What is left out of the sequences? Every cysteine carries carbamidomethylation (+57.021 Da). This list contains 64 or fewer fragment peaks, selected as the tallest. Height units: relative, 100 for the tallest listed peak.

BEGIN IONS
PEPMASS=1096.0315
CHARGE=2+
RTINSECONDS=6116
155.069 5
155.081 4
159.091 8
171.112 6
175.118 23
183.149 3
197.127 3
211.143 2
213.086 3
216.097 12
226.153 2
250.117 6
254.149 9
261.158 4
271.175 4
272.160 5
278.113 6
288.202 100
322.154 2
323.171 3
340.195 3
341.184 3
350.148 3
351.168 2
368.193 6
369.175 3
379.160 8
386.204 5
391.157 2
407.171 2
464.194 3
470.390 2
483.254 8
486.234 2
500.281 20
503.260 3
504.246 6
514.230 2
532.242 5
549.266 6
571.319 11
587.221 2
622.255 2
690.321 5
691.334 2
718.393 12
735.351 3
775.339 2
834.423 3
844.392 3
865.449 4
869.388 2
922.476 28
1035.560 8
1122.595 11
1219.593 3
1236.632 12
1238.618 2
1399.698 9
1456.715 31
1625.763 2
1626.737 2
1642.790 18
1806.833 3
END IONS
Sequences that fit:
  GLTNYWGYNSIGFFAPDIR, 99%
Formula: C104H143N25O28
Matched intensity: 83%
Bond coverage: 16 of 18
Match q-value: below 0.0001
Taxon: Nitrospira moscoviensis
Residues the ladder does not order: G1-L2, P16-D17
Peak assignments: y1+ (175.12) | y2+ (288.20) | y4+ (500.28) | y5+ (571.32) | y6+ (718.39) | y7+ (865.45) | y8+ (922.48) | y9+ (1035.56) | y10+ (1122.60) | y11+ (1236.63) | y12+ (1399.70) | y13+ (1456.72) | y14+ (1642.79) | b2+ (171.11) | b3+ (272.16) | b4+ (386.20) | b5+ (549.27) | b6+ (735.35) | y2-NH3+ (271.18) | y4-NH3+ (483.25) | y14-NH3+ (1625.76) | b3-H2O+ (254.15) | b4-H2O+ (368.19) | b4-NH3+ (369.18) | b5-NH3+ (532.24) | b7-NH3+ (775.34) | internal PD (213.09) | internal TN (216.10) | internal NY-CO (250.12) | internal NY (278.11) | internal YW-CO (322.15) | internal YW (350.15) | internal TNY (379.16) | internal YWG (407.17) | internal NYW (464.19) | imm(W) (159.09)

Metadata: Sample origin: Nitrospira moscoviensis. Sample conditions: run type: fraction series; strain: M-1; genome: NZ_CP011801.1; material: cells; medium: NOB mineral salts medium with nitrite; setting: membrane bioreactor, steady state; extract: soluble protein fraction, high pH reversed-phase fractionated; fraction: high pH fraction 8. The digest was prepared with trypsin. Which instrument? Q Exactive.